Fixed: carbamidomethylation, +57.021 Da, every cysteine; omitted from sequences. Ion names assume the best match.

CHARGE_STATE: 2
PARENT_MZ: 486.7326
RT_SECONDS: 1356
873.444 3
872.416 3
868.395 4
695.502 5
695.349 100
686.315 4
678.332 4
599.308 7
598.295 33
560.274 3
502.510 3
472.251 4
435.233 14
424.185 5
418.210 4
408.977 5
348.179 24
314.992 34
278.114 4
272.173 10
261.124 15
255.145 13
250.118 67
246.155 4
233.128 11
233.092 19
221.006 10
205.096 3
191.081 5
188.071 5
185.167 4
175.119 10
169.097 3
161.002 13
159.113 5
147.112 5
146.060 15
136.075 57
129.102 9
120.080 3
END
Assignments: y1 at 175.119; y2 at 272.173; y3 at 435.233; y4 at 598.295; y5 at 695.349; y5^2+ at 348.179; b2 at 278.114; y2-NH3 at 255.145; y3-NH3 at 418.210; y5-NH3 at 678.332; a2 at 250.118; int YP-CO at 233.128; int YP at 261.124; int YPY at 424.185; Y immonium at 136.075
Sequence: NYPYYPR
Confidence: 99%
PTMs: none
Elemental formula: C47H61N11O12
Calculated mass: 971.4501 Da
Mass error: +0.5 ppm
Bond coverage: 5 of 6
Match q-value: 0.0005
Order not fixed by the main ion series: N1-Y2

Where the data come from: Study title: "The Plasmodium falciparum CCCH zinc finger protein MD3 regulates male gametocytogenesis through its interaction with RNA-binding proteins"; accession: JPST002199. Experimental condition: organism: Plasmodium falciparum. The sample was digested using trypsin. Fragment ions were generated by HCD.